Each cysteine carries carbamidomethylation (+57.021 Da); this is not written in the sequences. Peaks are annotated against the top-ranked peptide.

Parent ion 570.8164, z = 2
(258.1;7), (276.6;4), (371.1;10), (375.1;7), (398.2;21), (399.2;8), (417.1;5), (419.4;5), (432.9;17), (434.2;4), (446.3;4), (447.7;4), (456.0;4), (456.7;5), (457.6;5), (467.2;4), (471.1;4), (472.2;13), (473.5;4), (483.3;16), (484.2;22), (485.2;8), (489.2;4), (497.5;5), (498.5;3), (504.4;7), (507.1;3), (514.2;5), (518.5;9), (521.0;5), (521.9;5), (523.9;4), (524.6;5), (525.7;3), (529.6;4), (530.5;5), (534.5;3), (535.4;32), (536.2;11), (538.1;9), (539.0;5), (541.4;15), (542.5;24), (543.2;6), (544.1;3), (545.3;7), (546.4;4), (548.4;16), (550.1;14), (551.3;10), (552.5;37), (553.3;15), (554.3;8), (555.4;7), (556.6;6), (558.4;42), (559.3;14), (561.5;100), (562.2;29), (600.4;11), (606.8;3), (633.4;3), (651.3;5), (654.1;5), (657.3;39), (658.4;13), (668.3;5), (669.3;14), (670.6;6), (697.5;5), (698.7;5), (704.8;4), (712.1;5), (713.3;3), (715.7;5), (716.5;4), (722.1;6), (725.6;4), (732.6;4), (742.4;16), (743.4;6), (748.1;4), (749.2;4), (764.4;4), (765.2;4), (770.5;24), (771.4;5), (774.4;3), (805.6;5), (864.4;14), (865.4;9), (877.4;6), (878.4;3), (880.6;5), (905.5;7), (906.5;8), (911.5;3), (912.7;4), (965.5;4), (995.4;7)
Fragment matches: 375.1 = y(3), 472.2 = y(4), 543.2 = y(5), 600.4 = y(6), 657.3 = y(7), 770.5 = y(8), 371.1 = b(4), 484.2 = b(5), 541.4 = b(6), 669.3 = b(8), 651.3 = b(8)-H2O, 561.5 = precursor-H2O^2+, 485.2 = b(5) iso1, 658.4 = y(7) iso1, 771.4 = y(8) iso1
Interpretation: DAALIGGAPVEK, 0.99
PTMs: none
Monoisotopic mass: 1139.6186 Da
Error: -0.3 ppm
Backbone bonds with an ion: 6 of 11
Measured neutral mass: 1139.618 Da
Stretches of unproven order: D1-L4, V10-K12

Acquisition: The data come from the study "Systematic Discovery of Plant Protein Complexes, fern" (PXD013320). Taxon: Ceratopteris richardii. Conditions of this sample: run type: fraction series; material: frond extract; extract: native extract, size exclusion chromatography. The sample was digested using trypsin. The instrument used was Orbitrap Fusion. Fragments were measured at unit resolution, so match them within 0.5 m/z.